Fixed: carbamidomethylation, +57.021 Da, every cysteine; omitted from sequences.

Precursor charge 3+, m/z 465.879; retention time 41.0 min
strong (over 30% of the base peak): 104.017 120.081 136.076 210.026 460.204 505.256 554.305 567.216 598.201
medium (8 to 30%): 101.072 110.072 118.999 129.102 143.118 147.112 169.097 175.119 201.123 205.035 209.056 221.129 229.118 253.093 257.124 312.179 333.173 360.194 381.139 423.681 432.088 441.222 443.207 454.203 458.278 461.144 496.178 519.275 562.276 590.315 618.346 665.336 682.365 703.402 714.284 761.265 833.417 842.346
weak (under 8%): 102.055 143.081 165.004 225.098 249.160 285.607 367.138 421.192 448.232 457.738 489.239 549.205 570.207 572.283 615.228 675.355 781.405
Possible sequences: {"(pyro)-QNDHHYIGCIR": "99%"}
PTMs: cyclisation to pyroglutamate on the N-terminus
Share of listed intensity explained: 34%
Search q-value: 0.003
From protein: Uncharacterized protein (WBGene00104946, A0A8R1YFW3)
Taxon: Pristionchus pacificus
Precursor neutral mass: 1394.615 Da
Annotation:
mz,ion
101.072,immonium Q
110.072,immonium H
136.076,immonium Y
175.119,y(1)
209.056,b(2)-NH3
367.138,int. NDH
381.139,b(6)-NH3²⁺
448.232,y(3)
460.204,p-NH3³⁺
461.144,b(4)-NH3
505.256,y(4)
598.201,b(5)-NH3
615.228,b(5)
618.346,y(5)
761.265,b(6)-NH3
781.405,y(6)

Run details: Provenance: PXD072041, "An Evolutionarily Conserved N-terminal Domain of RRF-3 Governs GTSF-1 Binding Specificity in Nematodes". Species listed for the study: Caenorhabditis briggsae and Pristionchus pacificus. Sample details: material: whole animals (gravid adults); genotype: wild type; treatment: IgG control (rabbit IgG); time: adult; extract: immunoprecipitation. Protein digestion was performed with trypsin. Fragmentation was carried out by HCD, with Q Exactive Plus as the instrument.